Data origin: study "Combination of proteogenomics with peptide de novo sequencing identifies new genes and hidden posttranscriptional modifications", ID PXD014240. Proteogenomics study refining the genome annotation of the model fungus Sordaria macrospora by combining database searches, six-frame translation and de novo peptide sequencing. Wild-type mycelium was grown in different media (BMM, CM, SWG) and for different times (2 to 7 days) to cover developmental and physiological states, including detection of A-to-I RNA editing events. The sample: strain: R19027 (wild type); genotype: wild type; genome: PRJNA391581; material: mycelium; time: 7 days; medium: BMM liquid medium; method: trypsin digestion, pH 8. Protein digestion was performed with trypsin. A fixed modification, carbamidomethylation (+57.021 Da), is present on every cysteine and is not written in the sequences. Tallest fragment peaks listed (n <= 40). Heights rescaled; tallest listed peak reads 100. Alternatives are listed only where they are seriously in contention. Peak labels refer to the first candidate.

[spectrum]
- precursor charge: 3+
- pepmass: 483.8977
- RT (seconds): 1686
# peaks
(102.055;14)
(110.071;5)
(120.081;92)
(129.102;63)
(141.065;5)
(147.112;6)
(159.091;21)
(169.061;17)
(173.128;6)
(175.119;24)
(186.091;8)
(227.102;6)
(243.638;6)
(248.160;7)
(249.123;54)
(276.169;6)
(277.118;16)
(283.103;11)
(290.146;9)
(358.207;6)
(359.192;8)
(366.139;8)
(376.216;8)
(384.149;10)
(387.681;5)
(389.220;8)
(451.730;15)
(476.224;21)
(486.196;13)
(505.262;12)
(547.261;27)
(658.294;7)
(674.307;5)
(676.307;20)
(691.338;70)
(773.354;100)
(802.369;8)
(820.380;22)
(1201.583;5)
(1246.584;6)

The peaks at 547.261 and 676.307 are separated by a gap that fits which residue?
Observed 129.046, residue mass 129.043, matched to glutamate (E).

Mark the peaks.
a1: 102.055
Imm-F: 120.081
Imm-W: 159.091
b2-H2O: 169.061
y1: 175.119
internal PE: 227.102
internal TF: 249.123
internal FK: 276.169
b3-H2O: 283.103
y2: 290.146
b4-H2O: 384.149
y3: 476.224
y4: 547.261
y5-H2O: 658.294
y5: 676.307
y6: 773.354
y10-NH3: 1246.584

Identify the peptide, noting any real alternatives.
EGNTFKPEAWDR
How sure: 0.99